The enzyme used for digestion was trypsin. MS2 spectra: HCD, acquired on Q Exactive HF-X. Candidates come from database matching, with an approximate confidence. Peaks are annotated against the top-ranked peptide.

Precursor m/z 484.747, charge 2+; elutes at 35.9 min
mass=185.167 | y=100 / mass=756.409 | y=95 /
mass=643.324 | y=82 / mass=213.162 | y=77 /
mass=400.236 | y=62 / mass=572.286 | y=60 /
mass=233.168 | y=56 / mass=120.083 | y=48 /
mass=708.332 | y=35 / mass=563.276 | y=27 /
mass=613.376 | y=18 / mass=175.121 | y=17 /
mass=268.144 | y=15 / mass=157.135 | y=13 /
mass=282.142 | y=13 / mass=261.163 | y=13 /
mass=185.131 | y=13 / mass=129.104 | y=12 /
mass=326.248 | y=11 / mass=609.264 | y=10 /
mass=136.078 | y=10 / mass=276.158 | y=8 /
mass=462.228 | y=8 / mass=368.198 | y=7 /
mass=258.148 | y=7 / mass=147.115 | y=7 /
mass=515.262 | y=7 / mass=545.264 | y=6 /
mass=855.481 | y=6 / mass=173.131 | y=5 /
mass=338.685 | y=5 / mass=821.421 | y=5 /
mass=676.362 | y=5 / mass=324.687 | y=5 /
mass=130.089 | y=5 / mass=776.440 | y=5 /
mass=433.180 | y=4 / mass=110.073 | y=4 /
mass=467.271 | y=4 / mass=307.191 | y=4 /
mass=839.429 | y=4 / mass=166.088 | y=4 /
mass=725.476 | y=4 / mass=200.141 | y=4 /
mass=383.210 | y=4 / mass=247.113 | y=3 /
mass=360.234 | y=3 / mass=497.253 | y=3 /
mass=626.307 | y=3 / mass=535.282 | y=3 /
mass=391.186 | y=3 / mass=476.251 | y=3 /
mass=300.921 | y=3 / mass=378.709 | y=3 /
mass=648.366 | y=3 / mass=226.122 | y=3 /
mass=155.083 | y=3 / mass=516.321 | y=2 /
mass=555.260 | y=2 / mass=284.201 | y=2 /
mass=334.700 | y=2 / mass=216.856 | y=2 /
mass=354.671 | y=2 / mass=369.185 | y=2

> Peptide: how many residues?
8 residues long.

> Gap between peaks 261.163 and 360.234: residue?
The two peaks differ by 99.071; this matches valine (V), residue mass 99.068.

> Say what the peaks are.
233.17 a2; 120.08 immonium F; 708.33 y6; 261.16 b2; 129.10 y1-H2O; 609.26 y5; 276.16 y2; 462.23 y4; 258.15 y2-H2O; 147.12 y1; 545.26 y5-CH4SO; 821.42 y7; 130.09 y1-NH3; 433.18 int(VM[+15.9949]AD); 360.23 b3; 391.19 y3; 354.67 y6++

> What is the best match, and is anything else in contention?
1. FIVM[+15.9949]ADEK (0.99)
Likely also present: LVIAGDGPAR, 2+, precursor 484.79. Ions: 175.12 y1; 213.16 b2; 326.25 b3; 400.24 y4; 515.26 y5; 572.29 y6; 643.32 y7; 756.41 y8; 855.48 y9